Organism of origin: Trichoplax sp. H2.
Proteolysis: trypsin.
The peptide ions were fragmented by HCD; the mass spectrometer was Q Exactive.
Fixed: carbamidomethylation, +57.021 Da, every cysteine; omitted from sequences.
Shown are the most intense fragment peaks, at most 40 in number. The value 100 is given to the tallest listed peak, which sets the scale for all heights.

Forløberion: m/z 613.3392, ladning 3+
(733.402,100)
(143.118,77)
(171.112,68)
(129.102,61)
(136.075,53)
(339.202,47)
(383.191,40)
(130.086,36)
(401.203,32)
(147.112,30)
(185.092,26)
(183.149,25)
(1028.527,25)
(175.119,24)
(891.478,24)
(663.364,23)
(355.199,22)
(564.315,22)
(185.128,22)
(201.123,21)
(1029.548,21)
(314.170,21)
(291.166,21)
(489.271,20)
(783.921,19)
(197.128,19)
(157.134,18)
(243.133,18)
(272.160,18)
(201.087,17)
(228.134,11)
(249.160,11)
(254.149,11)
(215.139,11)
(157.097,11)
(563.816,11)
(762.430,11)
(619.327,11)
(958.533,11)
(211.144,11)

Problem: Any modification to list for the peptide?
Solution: No.

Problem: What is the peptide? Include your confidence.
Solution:
1. VATTPIQVHEVASTLGSK	0.99

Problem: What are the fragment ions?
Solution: 733.402 [y14++] | 143.118 [a2] | 171.112 [b2] | 129.102 [y1-H2O] | 339.202 [internal PIQ] | 130.086 [y1-NH3] | 147.112 [y1] | 183.149 [internal PI-CO] | 1028.527 [y10] | 891.478 [y9] | 663.364 [y7] | 355.199 [b4-H2O] | 291.166 [y3] | 783.921 [y15++] | 197.128 [internal TL-H2O] | 272.160 [b3] | 228.134 [internal QV] | 254.149 [b3-H2O] | 215.139 [internal TL] | 762.430 [y8] | 619.327 [y12-H2O++] | 211.144 [internal PI]

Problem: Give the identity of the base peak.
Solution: m/z 733.402 = y14++; the last 14 residues (PIQVHEVASTLGSK), charge 2+.